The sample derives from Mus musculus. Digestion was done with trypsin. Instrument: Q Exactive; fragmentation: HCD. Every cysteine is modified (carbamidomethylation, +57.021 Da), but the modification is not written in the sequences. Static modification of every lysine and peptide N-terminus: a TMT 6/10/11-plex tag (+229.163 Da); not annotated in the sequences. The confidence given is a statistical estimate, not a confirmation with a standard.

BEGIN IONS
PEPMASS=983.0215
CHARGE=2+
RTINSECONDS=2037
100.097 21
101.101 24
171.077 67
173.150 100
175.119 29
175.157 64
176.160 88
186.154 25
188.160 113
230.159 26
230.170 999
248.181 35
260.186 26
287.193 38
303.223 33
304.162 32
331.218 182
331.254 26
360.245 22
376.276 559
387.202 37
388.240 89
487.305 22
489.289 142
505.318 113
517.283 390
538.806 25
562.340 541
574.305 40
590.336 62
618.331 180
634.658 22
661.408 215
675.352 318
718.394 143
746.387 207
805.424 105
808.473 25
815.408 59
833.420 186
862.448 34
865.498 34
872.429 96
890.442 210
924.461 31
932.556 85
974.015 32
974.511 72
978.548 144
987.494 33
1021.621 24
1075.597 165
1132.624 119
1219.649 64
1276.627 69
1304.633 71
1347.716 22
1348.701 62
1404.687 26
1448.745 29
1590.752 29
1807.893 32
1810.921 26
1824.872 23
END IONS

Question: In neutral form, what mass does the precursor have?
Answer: The neutral mass is 1964.028 Da, from (m/z − 1.00728) × 2.

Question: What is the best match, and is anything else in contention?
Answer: TGETGASGPP[+15.9949]GFVGEK
How sure: 0.90

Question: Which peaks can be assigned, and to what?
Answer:
y1 +K	376.276
y2 +E	505.318
y3 +G	562.340
y4 +V	661.408
y5 +F	808.473
y6 +G	865.498
y7 +P[+15.9949]	978.548
y8 +P	1075.597
y9 +G	1132.624
y10 +S	1219.649
y12 +GA	1347.716
b1 +T	331.218
b2 +G	388.240
b3 +E	517.283
b4 +T	618.331
b5 +G	675.352
b6 +A	746.387
b7 +S	833.420
b8 +G	890.442
b9 +P	987.494
b12 +P[+15.9949]GF	1304.633
y2-18	487.305
b7-18	815.408
b8-18	872.429
a1	303.223
a2	360.245
a3	489.289
a4	590.336
a6	718.394
a7	805.424
a8	862.448
prec-18^2	974.015
prec-17^2	974.511
internal P[+15.9949]G	171.077
tag ion	230.170

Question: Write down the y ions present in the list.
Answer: y1, y2, y3, y4, y5, y6, y7, y8, y9, y10 and y12.

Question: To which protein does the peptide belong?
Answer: Collagen alpha-2(I) chain (Col1a2, Q01149), residues 837 to 852.

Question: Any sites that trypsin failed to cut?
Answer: No.

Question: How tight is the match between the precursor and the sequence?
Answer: The error is +1.4 ppm relative to the theoretical m/z of 983.0201.